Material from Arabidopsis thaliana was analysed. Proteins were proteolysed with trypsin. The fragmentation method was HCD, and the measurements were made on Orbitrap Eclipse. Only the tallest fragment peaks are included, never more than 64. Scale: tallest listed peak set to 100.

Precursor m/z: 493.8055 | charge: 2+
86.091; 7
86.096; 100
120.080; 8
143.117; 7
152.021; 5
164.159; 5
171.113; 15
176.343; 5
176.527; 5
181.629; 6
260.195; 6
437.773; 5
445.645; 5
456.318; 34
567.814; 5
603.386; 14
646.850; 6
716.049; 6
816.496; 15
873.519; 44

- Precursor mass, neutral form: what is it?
  Neutral mass = 2 × (m/z − 1.00728) = 985.596 Da.

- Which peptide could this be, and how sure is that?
  IGGGVFPVIK (confident, 99%)

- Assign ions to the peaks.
  86.096	imm(L/I)
873.519	y_9
456.318	y_4
171.113	b_2
816.496	y_8
603.386	y_5
120.080	imm(F)
143.117	a_2
260.195	y_2

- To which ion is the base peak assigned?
  At m/z 86.096 the ion is imm(L/I), which denotes the immonium ion of leucine or isoleucine.

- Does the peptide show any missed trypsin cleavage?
  There are none.

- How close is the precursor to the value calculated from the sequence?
  Taking 493.8053 as the calculated m/z, the error equals +0.4 ppm.

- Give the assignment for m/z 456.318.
  The peak at m/z 456.318 belongs to y_4, i.e. the last 4 residues (PVIK), charge 1+.